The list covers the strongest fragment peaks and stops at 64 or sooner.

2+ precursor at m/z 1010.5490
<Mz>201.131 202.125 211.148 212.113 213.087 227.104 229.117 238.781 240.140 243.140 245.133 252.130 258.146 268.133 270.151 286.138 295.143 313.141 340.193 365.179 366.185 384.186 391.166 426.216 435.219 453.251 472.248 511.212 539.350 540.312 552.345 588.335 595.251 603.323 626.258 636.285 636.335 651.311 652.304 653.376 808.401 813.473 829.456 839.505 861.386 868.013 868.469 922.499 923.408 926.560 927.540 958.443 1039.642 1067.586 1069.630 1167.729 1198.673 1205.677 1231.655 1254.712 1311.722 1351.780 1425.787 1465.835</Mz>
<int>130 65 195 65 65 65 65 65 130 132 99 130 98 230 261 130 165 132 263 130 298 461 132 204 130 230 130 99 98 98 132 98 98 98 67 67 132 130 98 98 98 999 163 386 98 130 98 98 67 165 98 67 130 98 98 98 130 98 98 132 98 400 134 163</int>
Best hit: (ac)-AATPATNPSQLLPLELVDK
Estimated probability: 90%
Other possibilities: nothing close
Mods: acetylation on the N-terminus
Theoretical neutral mass: 2019.0888 Da
Error: -2.7 ppm
Bond coverage: 8 of 18
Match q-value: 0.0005
From protein: U6 snRNA-associated Sm-like protein LSm5 (LSM5, A0A060WJD6)
Protein positions: 2-20
Organism: Oncorhynchus mykiss
Peak labels:
258.146  a(3)
268.133  b(3)-H2O
286.138  b(3)
365.179  b(4)-H2O
384.186  internal PATN
603.323  y(5)
651.311  b(7)-H2O
652.304  b(7)-NH3
813.473  y(7)
926.560  y(8)
1039.642  y(9)
1254.712  y(11)
1351.780  y(12)
1465.835  y(13)

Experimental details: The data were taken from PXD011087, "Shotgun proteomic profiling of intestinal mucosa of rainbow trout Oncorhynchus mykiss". Organism of origin: Oncorhynchus mykiss. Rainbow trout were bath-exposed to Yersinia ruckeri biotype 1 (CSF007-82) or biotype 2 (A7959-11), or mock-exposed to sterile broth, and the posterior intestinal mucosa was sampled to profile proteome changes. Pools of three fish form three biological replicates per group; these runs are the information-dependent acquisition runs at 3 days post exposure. Sample details: material: posterior intestinal mucosa; treatment: Yersinia ruckeri biotype 1 (CSF007-82) bath exposure; time: 3 days post exposure; extract: FASP tryptic digest. Proteolytic enzyme: trypsin. The peptides were measured on TripleTOF 5600.